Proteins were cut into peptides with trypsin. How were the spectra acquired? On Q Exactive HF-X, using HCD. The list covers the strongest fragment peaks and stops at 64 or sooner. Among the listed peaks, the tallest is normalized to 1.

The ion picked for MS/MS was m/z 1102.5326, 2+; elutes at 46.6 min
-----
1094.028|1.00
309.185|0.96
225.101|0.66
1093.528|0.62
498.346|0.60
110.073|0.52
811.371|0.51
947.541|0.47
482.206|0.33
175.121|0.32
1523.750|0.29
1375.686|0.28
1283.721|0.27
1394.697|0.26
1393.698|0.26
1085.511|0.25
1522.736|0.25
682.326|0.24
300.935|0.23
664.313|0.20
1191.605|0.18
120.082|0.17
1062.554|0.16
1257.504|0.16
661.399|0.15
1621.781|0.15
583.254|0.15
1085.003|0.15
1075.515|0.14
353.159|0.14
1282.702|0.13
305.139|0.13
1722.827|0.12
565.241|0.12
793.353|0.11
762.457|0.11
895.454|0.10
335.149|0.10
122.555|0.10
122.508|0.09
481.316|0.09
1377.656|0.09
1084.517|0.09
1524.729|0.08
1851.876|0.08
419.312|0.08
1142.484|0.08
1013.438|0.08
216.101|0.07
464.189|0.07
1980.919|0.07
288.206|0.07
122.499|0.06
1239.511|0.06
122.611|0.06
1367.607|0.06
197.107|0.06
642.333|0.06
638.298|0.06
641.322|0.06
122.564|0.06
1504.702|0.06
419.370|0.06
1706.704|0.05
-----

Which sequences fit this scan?
HSQETVEW(+15.99)EDGQTYPLIR
Estimated confidence: 0.90

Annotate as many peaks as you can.
110.073 immonium H | 175.121 y1 | 197.107 a2 | 216.101 SQ internal | 225.101 b2 | 288.206 y2 | 335.149 b3-H2O | 353.159 b3 | 464.189 b4-H2O | 481.316 y4-NH3 | 482.206 b4 | 498.346 y4 | 565.241 b5-H2O | 583.254 b5 | 661.399 y5 | 664.313 b6-H2O | 682.326 b6 | 762.457 y6 | 793.353 b7-H2O | 811.371 b7 | 947.541 y8 | 1013.438 b8 | 1062.554 y9 | 1093.528 prec-H2O++ | 1094.028 prec-NH3++ | 1142.484 b9 | 1191.605 y10 | 1239.511 b10-H2O | 1257.504 b10 | 1375.686 y11-H2O | 1393.698 y11 | 1394.697 y11 isotope | 1504.702 y12-H2O | 1522.736 y12 | 1523.750 y12 isotope | 1621.781 y13 | 1706.704 b14 | 1722.827 y14 | 1851.876 y15

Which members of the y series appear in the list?
y1, y2, y4, y5, y6, y8, y9, y10, y11, y12, y13, y14 and y15.

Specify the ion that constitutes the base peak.
The ion prec-NH3++ accounts for m/z 1094.028: the whole peptide after loss of ammonia.

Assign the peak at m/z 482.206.
m/z 482.206 is b4: the first 4 residues (HSQE), charge 1+.